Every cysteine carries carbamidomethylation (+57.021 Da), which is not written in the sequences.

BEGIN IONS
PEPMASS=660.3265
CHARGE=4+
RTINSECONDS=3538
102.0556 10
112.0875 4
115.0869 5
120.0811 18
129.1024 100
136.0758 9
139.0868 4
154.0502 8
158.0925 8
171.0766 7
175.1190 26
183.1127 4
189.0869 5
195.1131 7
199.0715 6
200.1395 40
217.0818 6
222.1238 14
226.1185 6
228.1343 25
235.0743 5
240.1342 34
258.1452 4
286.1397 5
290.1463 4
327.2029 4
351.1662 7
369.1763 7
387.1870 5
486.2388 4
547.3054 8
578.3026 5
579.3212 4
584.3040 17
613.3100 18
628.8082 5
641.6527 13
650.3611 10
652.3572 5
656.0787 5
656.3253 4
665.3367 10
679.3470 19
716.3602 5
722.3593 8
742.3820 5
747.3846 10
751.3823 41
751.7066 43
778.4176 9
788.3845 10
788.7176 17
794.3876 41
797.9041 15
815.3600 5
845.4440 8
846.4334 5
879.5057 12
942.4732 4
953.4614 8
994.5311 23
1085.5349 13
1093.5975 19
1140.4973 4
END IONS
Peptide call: EKESELGDRPLQVGERSDYAGFR
How sure: 99%
Modified residues: none
Calculated mass: 2637.2783 Da
Precursor error: -0.5 ppm
Explained intensity: 41%
Backbone bonds with an ion: 12 of 22
From protein: Structural maintenance of chromosomes flexible hinge domain-containing protein 1 (SMCHD1, A6NHR9)
Taxon: Homo sapiens
Neutral mass: 2637.277 Da
Peak assignments: 175.1190 [y1]; 613.3100 [y5]; 815.3600 [y7]; 486.2388 [y8++]; 628.8082 [y11++]; 797.9041 [y14++]; 584.3040 [y15+++]; 641.6527 [y17+++]; 679.3470 [y18+++]; 722.3593 [y19+++]; 751.3823 [y20+++]; 794.3876 [y21+++]; 258.1452 [b2]; 387.1870 [b3]; 158.0925 [y1-NH3]; 953.4614 [y8-H2O]; 1140.4973 [y10-NH3]; 240.1342 [b2-H2O]; 369.1763 [b3-H2O]; 102.0556 [a1]; 656.0787 [p-NH3++++]; 286.1397 [internal LGD]; 112.0875 [immonium R-NH3]; 120.0811 [immonium F]; 136.0758 [immonium Y]; 656.3253 [p-NH3++++ iso1]

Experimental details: Organism of origin: Homo sapiens. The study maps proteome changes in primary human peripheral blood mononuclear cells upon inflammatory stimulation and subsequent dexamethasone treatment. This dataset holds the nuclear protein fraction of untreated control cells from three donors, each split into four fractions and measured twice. Sample conditions: material: peripheral blood mononuclear cells; treatment: untreated control; extract: nuclear proteins; method: Q Exactive LC-MS/MS. Protein cleavage by trypsin. Ions fragmented via HCD.